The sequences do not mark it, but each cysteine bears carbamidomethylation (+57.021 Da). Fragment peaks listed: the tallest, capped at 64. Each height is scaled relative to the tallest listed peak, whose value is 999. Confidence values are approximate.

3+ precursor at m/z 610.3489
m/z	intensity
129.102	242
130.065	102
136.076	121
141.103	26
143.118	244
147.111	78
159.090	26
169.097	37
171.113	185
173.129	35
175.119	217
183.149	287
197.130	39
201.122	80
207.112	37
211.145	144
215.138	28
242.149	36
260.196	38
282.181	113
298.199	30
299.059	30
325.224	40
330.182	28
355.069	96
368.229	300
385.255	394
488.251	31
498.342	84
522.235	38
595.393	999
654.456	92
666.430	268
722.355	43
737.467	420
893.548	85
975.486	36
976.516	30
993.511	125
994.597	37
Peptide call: MDKFTVLTGVAAPLPIR
Chance of being right: 99%
PTMs: none; Precursor mass error: -1.8 ppm; Intensity explained: 82%; Bond coverage: 11 of 16; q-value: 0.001; Measured neutral mass: 1828.025 Da
Ion assignments: 595.393 -> y5, 737.467 -> y7, 385.255 -> y3, 368.229 -> y3-NH3, 183.149 -> internal PL-CO, 666.430 -> y6, 143.118 -> internal VA-CO, 175.119 -> y1, 171.113 -> internal VA, 211.145 -> internal PL, 993.511 -> b9, 282.181 -> internal APL, 893.548 -> y9, 498.342 -> y4, 201.122 -> internal TV, 722.355 -> b6, 197.130 -> internal LT-H2O, 522.235 -> b4, 169.097 -> internal AP, 994.597 -> y10, 975.486 -> b9-H2O, 242.149 -> internal VAA, 173.129 -> internal TV-CO, 488.251 -> b9-H2O^2, 298.199 -> y5^2, 215.138 -> internal LT, 141.103 -> internal AP-CO

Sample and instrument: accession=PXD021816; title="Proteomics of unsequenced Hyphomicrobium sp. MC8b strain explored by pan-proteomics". The sample was prepared from Hyphomicrobium sp. MC8b. Recorded for this sample: strain: MC8b; material: cells; medium: mineral minimal medium; time: exponential phase; genome: PRJEB40967. Proteins were proteolysed with trypsin. Measured on Q Exactive HF.